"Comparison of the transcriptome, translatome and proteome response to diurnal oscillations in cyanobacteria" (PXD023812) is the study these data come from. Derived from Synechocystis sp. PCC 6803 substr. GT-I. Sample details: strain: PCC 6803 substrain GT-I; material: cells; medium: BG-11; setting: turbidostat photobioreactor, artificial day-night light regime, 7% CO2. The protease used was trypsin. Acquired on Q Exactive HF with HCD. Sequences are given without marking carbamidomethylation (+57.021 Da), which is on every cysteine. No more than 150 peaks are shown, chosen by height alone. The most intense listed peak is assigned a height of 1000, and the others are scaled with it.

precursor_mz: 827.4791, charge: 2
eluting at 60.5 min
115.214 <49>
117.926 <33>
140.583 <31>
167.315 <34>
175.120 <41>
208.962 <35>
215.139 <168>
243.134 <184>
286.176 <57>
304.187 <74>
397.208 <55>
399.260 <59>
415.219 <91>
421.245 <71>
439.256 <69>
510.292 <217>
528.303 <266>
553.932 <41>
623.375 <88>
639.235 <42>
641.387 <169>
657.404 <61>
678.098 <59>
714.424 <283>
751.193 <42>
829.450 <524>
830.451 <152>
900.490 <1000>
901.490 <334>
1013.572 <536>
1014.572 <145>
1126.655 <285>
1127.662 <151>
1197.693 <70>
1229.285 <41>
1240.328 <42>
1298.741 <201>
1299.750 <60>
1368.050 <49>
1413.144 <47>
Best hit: ELITALIAN[Deamidated]GAAGLVAR (high)
Monoisotopic mass: 1652.9461 Da | Precursor mass error: -1.5 ppm | Explained intensity: 86% | Bond coverage: 10 of 16 | Source protein: Slr1275 protein (slr1275, P74187) | Location: 228-244 | Species: Synechocystis sp. | Precursor neutral mass: 1652.944 Da
Fragment assignments:
* 175.120 = y(1)
* 657.404 = y(7)
* 714.424 = y(8)
* 829.450 = y(9)
* 900.490 = y(10)
* 1013.572 = y(11)
* 1126.655 = y(12)
* 1197.693 = y(13)
* 1298.741 = y(14)
* 243.134 = b(2)
* 528.303 = b(5)
* 641.387 = b(6)
* 439.256 = b(4)-H2O
* 510.292 = b(5)-H2O
* 623.375 = b(6)-H2O
* 215.139 = a(2)
* 286.176 = internal-ITA
* 399.260 = internal-LITA
* 830.451 = y(9) isotope
* 901.490 = y(10) isotope
* 1014.572 = y(11) isotope
* 1127.662 = y(12) isotope
* 1299.750 = y(14) isotope